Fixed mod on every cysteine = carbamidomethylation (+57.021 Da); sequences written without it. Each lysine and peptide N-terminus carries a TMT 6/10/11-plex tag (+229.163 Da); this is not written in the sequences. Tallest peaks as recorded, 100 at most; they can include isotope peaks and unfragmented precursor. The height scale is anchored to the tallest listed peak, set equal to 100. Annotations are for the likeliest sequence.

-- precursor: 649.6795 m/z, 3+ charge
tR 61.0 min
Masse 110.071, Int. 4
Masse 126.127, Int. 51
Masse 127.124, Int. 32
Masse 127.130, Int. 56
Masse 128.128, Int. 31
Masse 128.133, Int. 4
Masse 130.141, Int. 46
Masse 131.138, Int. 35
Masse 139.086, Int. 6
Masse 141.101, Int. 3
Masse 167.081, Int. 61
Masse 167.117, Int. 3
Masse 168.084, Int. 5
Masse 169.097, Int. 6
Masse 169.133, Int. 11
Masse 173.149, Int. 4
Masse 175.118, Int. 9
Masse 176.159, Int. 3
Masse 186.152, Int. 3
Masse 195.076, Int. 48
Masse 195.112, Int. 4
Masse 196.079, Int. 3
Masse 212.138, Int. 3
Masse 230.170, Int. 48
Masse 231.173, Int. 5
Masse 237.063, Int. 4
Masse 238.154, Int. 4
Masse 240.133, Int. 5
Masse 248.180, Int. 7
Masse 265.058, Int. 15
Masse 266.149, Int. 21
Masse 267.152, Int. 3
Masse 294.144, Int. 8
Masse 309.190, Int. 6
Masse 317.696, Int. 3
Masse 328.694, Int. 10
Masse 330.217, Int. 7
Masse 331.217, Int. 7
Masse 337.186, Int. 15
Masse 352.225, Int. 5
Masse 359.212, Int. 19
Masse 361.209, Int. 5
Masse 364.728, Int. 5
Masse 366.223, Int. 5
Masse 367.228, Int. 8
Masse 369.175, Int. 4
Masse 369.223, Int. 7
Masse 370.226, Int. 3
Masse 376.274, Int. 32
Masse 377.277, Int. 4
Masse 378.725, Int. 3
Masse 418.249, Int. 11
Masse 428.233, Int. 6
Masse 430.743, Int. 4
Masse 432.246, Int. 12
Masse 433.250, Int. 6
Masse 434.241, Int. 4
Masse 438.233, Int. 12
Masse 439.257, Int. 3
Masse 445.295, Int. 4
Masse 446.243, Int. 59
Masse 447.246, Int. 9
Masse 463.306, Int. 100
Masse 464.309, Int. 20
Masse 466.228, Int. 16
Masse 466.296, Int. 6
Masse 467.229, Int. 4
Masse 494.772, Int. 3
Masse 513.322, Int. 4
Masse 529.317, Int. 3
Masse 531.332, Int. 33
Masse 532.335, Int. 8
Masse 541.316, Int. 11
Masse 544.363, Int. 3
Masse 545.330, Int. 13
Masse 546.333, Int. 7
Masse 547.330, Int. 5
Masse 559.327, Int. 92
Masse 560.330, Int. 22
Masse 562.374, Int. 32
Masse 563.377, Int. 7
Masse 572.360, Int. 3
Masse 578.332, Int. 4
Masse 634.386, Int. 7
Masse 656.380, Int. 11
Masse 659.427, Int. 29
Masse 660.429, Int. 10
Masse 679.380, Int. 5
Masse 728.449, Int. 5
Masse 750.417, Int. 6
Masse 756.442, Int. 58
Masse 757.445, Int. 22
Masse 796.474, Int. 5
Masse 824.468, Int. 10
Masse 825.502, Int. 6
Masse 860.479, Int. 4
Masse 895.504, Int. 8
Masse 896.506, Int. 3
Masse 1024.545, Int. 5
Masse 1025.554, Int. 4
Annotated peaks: 126.13 tag reporter, 127.12 tag reporter, 127.13 tag reporter, 128.13 tag reporter, 128.13 tag reporter, 130.14 tag reporter, 131.14 tag reporter, 141.10 PA-CO internal, 167.12 PP-CO internal, 169.10 PA internal, 195.11 PP internal, 230.17 whole tag, 231.17 whole tag M+1, 237.06 PS[+79.9663]-CO internal, 240.13 PAA internal, 265.06 PS[+79.9663] internal, 266.15 PPA internal, 267.15 PPA internal M+1, 330.22 y4²⁺, 337.19 PPAA internal, 359.21 b1, 364.73 y5-H3PO4²⁺, 369.18 PAAE internal, 376.27 y1, 377.28 y1 M+1, 418.25 a2, 428.23 b2-H2O, 445.30 y2-H2O, 446.24 b2, 447.25 b2 M+1, 463.31 y2, 464.31 y2 M+1, 466.23 PPAAE internal, 467.23 PPAAE internal M+1, 531.33 a3, 532.34 a3 M+1, 541.32 b3-H2O, 544.36 y3-H2O, 559.33 b3, 560.33 b3 M+1, 562.37 y3, 563.38 y3 M+1, 656.38 b4, 659.43 y4, 660.43 y4 M+1, 728.45 y5-H3PO4, 796.47 a6, 824.47 b6, 825.50 y6-H3PO4, 895.50 b7, 896.51 b7 M+1, 1024.55 b8, 1025.55 b8 M+1
Best match: ESLPPAAEPS[+79.9663]PVSK
Confidence: secure
Calculated mass: 1946.0168 Da
Error: -0.0 ppm
Backbone bonds with an ion: 11 of 13
Protein's organism: Homo sapiens
Measured neutral mass: 1946.017 Da
Residues whose order the peaks leave open: P5-A6, P9-S10

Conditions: Source species: Homo sapiens. The sample was digested using trypsin. MS instrument: Q Exactive.